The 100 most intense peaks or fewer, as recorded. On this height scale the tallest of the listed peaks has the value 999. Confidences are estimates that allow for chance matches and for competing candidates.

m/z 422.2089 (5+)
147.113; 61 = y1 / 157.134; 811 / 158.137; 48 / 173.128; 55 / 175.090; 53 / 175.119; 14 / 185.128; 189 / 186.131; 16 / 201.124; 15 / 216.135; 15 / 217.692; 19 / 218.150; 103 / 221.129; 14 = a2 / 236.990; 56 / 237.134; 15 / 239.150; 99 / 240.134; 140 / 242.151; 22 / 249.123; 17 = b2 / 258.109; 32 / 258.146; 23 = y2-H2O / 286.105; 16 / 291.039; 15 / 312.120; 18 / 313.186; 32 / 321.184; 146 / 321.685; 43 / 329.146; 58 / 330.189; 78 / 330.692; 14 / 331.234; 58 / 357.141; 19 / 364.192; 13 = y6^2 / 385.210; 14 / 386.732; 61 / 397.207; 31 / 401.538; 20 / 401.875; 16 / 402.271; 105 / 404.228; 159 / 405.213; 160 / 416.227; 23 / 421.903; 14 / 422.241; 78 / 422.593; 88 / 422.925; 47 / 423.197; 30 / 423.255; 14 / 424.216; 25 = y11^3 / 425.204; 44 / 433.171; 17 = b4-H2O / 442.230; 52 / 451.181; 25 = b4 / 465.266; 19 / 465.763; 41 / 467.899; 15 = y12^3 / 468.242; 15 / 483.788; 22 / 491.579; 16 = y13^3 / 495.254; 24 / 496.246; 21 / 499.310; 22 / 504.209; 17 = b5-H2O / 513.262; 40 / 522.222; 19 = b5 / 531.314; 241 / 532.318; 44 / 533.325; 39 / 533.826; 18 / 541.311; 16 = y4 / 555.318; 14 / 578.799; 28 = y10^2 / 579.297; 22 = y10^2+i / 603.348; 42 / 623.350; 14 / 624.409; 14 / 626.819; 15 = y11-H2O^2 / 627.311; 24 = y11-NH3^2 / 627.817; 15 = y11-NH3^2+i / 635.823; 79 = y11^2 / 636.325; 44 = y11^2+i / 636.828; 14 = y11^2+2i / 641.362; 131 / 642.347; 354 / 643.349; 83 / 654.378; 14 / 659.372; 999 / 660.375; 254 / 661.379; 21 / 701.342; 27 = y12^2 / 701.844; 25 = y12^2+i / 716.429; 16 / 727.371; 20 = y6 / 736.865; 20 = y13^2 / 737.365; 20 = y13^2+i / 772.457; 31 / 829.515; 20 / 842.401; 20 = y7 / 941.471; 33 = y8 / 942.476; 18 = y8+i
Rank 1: FTDSAIAMNSKVN[Deamidated]GEHKEK (highly likely, 90%)
Monoisotopic mass: 2106.0052 Da
Mass error: +1.4 ppm
Share of listed intensity explained: 11%
Cleavages seen: 12 of 18
Species: Mus musculus
Order not fixed by the main ion series: F1-T2, D3-S4, S10-K11, G14-E15, H16-E18

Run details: Sample species: Mus musculus. Experimental condition: strain: NRAS-mutated mouse melanoma cells; material: cultured melanoma cells; medium: HAM F-12 with 10% fetal bovine serum; extract: anti-ARAF immunoprecipitation, on-bead tryptic digest. Digestion of the proteins employed trypsin. The instrument in this experiment was Q Exactive HF-X; ions were fragmented by HCD.